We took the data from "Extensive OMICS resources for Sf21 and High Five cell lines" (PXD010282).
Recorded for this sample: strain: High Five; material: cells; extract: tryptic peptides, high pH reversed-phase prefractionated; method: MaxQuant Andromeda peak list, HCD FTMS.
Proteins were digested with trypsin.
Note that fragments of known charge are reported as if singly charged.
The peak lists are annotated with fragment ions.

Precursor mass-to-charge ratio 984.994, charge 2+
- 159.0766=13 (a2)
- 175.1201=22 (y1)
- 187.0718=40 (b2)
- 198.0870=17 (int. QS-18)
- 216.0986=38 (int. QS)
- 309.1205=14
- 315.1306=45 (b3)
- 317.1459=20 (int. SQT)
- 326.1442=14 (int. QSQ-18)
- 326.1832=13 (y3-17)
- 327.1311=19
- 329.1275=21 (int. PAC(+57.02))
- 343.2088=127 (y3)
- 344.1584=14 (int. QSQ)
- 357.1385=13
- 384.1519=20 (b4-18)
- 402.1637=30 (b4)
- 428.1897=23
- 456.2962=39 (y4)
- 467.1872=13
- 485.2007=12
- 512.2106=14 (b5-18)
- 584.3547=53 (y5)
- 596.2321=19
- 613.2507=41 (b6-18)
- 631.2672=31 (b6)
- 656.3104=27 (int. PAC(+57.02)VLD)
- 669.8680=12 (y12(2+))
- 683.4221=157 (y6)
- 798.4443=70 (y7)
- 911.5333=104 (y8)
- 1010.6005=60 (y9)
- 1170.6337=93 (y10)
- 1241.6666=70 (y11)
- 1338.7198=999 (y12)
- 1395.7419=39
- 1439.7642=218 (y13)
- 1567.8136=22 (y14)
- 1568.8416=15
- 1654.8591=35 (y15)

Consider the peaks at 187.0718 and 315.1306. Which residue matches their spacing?
For a gap of 128.0588, the match is glutamine (Q), with residue mass 128.0586.

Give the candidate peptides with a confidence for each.
GEQSQTPAC(+57.02)VLDVQLPAR, probability 99%

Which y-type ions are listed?
y1, y3, y4, y5, y6, y7, y8, y9, y10, y11, y12, y13, y14 and y15.

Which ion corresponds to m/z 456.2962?
The ion y4 accounts for m/z 456.2962: the last 4 residues (LPAR), charge 1+.